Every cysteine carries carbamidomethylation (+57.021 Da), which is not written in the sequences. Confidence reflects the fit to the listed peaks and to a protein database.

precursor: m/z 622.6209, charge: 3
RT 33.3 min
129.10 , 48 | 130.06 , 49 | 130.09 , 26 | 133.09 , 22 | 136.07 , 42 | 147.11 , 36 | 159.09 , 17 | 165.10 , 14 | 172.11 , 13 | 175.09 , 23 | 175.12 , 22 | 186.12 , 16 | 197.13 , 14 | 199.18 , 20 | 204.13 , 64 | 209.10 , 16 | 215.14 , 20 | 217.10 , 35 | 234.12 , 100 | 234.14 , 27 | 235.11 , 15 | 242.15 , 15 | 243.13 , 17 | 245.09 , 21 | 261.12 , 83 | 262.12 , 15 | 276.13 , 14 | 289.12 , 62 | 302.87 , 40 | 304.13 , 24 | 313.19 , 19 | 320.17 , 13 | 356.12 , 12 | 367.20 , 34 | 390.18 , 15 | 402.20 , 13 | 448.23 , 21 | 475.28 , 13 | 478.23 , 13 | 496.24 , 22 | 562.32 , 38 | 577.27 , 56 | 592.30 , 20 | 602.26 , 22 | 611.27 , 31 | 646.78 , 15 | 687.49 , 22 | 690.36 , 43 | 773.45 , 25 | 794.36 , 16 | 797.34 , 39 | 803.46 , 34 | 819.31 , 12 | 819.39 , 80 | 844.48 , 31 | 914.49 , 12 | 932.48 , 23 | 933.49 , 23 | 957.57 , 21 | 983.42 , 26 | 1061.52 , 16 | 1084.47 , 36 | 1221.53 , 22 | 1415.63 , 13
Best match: NFQALAHTWWDEYGK, probability 0.99
Modified residues: none
Chemical formula: C88H116N22O24
Monoisotopic mass: 1864.8533 Da
Mass error: -6.6 ppm
From protein: Ubiquinone biosynthesis O-methyltransferase, mitochondrial (Coq3, Q8BMS4)
Species: Mus musculus
Peak assignments:
y1-H2O+	129.10
y1-NH3+	130.09
immonium Y	136.07
y1+	147.11
immonium W	159.09
y2-H2O+	186.12
y2+	204.13
a2+	234.12
b2-NH3+	245.09
b2+	262.12
QAL internal	313.19
y3+	367.20
b3+	390.18
y4-H2O+	478.23
y4+	496.24
y9-H2O++	602.26
y5+	611.27
y10++	646.78
y13-NH3++	794.36
y6+	797.34
y7+	983.42
y8+	1084.47
y9+	1221.53

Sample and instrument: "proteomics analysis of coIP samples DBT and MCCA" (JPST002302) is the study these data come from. The biological material was derived from Mus musculus. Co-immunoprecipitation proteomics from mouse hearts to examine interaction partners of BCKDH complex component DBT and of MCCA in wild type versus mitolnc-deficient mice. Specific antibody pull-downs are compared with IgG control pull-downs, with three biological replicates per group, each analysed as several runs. Sample conditions: treatment: anti-DBT antibody pull-down. The peptides come from proteins digested with trypsin. The peptide ions were fragmented by HCD; the mass spectrometer was Q Exactive.